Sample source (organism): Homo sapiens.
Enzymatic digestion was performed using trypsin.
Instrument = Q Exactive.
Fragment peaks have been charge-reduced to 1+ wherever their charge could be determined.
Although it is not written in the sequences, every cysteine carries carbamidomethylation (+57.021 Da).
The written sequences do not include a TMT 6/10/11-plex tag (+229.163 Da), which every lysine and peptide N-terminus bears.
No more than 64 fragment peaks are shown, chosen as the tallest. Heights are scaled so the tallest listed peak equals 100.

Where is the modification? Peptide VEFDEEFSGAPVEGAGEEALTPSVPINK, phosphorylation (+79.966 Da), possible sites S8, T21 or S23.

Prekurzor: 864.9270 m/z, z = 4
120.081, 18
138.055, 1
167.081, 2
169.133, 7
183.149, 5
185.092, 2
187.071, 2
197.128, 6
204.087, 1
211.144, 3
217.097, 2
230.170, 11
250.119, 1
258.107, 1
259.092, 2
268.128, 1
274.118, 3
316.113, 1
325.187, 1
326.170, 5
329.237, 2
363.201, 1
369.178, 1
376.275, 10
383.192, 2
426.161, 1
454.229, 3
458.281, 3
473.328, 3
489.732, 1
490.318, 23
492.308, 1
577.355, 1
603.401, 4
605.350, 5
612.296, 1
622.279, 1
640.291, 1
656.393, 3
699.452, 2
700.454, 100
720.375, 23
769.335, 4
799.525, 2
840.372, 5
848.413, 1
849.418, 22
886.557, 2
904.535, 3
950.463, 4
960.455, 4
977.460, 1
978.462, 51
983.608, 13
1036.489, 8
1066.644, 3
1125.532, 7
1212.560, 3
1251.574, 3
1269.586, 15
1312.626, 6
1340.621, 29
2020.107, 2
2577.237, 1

Position of the modification: T21. Written out: VEFDEEFSGAPVEGAGEEALT(+79.97)PSVPINK. Modification at T21 explains y(7) 2+ at 492.308, y(6) at 886.557 and y(7) at 983.608; modification at S23 does not. The ions b(8) at 1212.560, b(9) at 1269.586 and b(10) at 1340.621 fit T21 and not S8.

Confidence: 99%
Assigned peaks:
mz,ion
700.454,y(4)
978.462,b(6)
1340.621,b(10)
720.375,b(4)
490.318,y(2)
849.418,b(5)
120.081,imm F
1269.586,b(9)
983.608,y(7)
230.170,tag ion
376.275,y(1)
169.133,int(PV-CO)
1125.532,b(7)
1312.626,a(10)
197.128,int(PV)
183.149,int(PI-CO)
605.350,b(3)
326.170,int(PVE)
603.401,y(3)
960.455,b(6)-H2O
950.463,a(6)
458.281,b(2)
1212.560,b(8)
211.144,int(PI)
1066.644,y(8)-H3PO4
1251.574,b(9)-H2O
454.229,int(PVEGA)
167.081,int(PS-H2O)
886.557,y(6)
329.237,b(1)
259.092,int(EE)
799.525,y(5)
383.192,int(PVEG)
187.071,int(EG)
185.092,int(PS)
258.107,int(EGA)
316.113,int(GEE)
492.308,y(7) 2+
577.355,a(3)
325.187,int(PIN)